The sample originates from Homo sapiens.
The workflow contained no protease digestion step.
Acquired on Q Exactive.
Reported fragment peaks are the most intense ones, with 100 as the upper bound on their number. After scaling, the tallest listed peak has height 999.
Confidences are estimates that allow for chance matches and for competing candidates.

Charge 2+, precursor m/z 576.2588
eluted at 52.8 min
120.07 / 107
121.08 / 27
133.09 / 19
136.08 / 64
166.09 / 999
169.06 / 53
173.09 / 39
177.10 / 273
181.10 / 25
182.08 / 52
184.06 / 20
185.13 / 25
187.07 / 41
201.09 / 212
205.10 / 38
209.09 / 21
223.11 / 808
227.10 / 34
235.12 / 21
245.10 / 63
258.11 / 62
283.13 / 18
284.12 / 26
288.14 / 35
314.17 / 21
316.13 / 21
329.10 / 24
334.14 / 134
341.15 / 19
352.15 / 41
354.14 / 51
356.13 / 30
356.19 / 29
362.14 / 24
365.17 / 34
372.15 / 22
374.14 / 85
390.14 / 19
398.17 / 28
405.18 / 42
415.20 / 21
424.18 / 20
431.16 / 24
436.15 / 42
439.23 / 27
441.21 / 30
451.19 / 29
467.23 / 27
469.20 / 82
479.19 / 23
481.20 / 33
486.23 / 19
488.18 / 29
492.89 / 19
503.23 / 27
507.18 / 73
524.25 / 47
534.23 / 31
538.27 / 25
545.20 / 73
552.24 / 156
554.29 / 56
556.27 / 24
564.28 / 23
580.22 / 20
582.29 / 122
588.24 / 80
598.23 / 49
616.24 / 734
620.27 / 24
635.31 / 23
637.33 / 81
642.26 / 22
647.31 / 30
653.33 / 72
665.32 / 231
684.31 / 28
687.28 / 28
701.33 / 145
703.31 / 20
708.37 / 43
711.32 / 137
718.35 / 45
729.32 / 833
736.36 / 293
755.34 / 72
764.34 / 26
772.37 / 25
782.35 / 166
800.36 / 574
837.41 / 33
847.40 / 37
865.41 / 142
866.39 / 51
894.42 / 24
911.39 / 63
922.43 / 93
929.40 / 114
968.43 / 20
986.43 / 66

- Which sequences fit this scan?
    M[Oxidation]PEGGGALAEGF, probability 99%

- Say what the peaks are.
  166.09 y1; 169.06 int(EG-H2O); 173.09 int(AE-CO); 181.10 b2-CH4SO; 185.13 int(AL); 187.07 int(EG); 201.09 int(AE); 205.10 y2-H2O; 209.09 int(PE-H2O); 223.11 y2; 227.10 int(PE); 245.10 b2; 258.11 int(AEG); 284.12 int(PEG); 314.17 int(LAE); 334.14 y3-H2O; 341.15 int(PEGG); 352.15 y3; 356.13 b3-H2O; 374.14 b3; 398.17 int(PEGGG); 405.18 y4-H2O; 424.18 b5-CH4SO; 431.16 b4; 469.20 int(PEGGGA); 481.20 b6-CH4SO; 488.18 b5; 545.20 b6; 552.24 b7-CH4SO; 588.24 a7; 598.23 b7-H2O; 616.24 b7; 665.32 b8-CH4SO; 701.33 a8; 711.32 b8-H2O; 729.32 b8; 736.36 b9-CH4SO; 772.37 a9; 782.35 b9-H2O; 800.36 b9; 865.41 b10-CH4SO; 911.39 b10-H2O; 929.40 b10; 986.43 b11

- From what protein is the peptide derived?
  Mitofusin-2 (MFN2, O95140), residues 320 to 331.